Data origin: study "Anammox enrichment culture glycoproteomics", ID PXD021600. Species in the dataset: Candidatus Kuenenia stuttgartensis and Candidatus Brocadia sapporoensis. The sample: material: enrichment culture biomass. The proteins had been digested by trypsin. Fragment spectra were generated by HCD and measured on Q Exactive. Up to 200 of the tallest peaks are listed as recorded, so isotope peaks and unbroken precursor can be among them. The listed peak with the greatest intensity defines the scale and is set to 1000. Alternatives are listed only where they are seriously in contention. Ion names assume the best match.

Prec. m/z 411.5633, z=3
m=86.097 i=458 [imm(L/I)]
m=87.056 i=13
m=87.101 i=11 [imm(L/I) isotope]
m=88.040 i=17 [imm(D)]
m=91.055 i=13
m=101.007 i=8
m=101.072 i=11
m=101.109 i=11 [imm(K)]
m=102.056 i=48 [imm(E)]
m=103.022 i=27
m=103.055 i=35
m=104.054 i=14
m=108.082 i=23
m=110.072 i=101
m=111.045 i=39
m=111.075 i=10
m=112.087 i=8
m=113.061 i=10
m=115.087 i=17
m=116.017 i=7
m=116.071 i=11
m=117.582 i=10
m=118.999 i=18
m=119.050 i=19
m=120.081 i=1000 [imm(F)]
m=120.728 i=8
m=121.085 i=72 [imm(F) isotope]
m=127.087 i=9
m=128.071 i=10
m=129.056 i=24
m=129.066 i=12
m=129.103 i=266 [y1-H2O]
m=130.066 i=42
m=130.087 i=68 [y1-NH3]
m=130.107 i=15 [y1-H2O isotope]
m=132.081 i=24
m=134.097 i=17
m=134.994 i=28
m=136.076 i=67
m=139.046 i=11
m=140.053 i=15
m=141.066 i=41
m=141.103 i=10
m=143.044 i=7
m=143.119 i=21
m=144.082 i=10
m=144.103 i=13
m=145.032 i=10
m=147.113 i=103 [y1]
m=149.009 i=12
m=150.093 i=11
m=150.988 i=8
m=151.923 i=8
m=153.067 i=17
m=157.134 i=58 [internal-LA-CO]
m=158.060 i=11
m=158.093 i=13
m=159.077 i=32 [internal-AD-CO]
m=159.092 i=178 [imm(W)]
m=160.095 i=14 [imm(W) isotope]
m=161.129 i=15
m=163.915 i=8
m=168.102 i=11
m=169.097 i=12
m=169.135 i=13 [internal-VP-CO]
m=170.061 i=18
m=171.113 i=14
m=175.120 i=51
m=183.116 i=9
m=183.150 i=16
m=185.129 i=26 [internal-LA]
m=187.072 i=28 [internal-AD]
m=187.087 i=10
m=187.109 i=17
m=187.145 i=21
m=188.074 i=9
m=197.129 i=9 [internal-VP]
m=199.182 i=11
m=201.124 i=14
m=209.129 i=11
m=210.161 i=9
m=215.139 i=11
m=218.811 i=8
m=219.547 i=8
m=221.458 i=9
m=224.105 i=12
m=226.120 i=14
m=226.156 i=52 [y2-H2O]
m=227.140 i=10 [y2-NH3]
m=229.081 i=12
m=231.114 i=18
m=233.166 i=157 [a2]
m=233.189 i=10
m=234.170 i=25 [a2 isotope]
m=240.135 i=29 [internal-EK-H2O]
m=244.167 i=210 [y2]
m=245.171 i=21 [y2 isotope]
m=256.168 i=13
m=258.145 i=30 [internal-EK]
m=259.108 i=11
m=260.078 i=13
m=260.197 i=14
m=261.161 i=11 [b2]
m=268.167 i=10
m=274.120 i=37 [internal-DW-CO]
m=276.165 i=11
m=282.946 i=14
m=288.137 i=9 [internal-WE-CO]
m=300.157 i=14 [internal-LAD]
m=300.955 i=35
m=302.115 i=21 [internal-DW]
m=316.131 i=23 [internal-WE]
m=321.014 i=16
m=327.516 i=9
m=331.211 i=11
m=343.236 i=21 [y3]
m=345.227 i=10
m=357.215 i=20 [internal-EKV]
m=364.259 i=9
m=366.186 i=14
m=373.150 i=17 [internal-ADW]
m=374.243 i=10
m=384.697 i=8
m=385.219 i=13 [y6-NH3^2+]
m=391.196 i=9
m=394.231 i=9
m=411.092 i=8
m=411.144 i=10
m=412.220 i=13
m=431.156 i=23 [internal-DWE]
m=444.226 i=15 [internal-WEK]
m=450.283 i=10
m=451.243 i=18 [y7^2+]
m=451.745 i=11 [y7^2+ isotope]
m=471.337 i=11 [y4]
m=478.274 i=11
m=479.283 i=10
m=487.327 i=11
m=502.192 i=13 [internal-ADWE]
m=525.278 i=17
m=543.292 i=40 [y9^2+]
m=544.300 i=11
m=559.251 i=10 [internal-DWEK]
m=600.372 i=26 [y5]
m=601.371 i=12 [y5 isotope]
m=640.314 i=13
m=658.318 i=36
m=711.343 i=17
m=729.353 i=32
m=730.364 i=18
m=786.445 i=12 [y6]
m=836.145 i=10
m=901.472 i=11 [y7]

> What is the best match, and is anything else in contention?
  FLADWEKVPK, probability 0.99

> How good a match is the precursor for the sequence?
Error in ppm: +6.4 (calculated m/z 411.5606).

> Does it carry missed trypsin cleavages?
The chain stayed uncut after K7, which makes 1.

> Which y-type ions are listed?
y1, y2, y3, y4, y5, y6, y7 and y9.